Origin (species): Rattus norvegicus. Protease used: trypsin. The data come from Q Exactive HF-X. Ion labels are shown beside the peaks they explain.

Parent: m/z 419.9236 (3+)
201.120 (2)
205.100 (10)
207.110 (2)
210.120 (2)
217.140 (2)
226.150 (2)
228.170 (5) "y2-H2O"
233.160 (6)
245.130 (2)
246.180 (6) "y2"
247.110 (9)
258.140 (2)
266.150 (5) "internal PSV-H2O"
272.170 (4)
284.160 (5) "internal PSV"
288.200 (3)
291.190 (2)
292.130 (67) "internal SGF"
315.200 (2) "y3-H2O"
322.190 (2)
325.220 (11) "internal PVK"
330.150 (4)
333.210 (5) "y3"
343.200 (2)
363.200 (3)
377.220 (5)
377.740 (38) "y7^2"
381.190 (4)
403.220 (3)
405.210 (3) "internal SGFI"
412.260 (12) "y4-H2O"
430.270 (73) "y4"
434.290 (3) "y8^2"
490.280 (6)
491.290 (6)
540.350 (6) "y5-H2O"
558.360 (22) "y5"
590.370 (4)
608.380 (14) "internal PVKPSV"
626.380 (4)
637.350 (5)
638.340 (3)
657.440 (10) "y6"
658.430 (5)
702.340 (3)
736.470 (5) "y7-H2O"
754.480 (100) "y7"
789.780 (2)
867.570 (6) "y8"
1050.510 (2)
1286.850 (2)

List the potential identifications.
VSGFIPVKPSVK (confidence 99%)

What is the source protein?
Alpha-1-macroglobulin (A1m, Q63041), residues 1410 to 1421 (other genes whose proteins hold it: 1).

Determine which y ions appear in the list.
y2, y3, y4, y5, y6, y7 and y8.

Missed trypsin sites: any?
The peptide contains none.

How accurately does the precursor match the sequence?
The calculated m/z is 419.9237, so the error is -0.2 ppm.